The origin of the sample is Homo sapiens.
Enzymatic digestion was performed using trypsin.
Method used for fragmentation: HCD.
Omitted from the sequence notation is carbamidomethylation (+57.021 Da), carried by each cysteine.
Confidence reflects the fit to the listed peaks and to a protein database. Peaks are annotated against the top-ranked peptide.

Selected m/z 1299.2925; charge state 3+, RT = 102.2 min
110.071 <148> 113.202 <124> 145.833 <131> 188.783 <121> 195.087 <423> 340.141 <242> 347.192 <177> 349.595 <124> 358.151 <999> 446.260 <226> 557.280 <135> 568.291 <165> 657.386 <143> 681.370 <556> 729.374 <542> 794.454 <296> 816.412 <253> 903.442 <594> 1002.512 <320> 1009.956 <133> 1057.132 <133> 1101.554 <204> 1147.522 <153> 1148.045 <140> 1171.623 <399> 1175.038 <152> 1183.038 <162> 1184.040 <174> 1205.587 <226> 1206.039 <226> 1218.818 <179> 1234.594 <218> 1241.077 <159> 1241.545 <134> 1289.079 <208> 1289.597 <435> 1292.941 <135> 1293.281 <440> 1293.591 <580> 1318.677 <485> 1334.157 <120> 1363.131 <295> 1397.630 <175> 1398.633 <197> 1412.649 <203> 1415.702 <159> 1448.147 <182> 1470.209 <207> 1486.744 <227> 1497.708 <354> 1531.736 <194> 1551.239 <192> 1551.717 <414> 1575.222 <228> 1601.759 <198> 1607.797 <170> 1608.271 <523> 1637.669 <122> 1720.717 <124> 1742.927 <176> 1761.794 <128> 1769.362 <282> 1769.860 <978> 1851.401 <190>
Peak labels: imm(H) at 110.071, b(2) at 195.087, b(3)-H2O at 340.141, y(3) at 347.192, b(3) at 358.151, y(4) at 446.260, b(5) at 568.291, b(6) at 681.370, y(7) at 729.374, b(7) at 794.454, y(8) at 816.412, y(9) at 903.442, y(10) at 1002.512, y(21)^2+ at 1147.522, b(10) at 1171.623, y(22)^2+ at 1183.038, y(24)^2+ at 1289.079, p-H2O^3+ at 1292.941, p-NH3^3+ at 1293.281, b(11) at 1318.677, b(24)^2+ at 1397.630, y(14) at 1415.702, y(15) at 1486.744, b(27)-NH3^2+ at 1531.736, b(28)-NH3^2+ at 1575.222, y(16) at 1601.759, y(32)^2+ at 1769.362, y(32)^2+ 13C at 1769.860
Suggested sequence: HGYPLIIYDVFPDACKEFQDAGEQVVSSPADVAEK isolated at M+1 (confidence 0.50) or HGYPLIIYDVFPDACKEFQ(+0.98)DAGEQVVSSPADVAEK (confidence 0.40)
Deamidation and a 13C precursor both add about 1 Da.
Protein's organism: Homo sapiens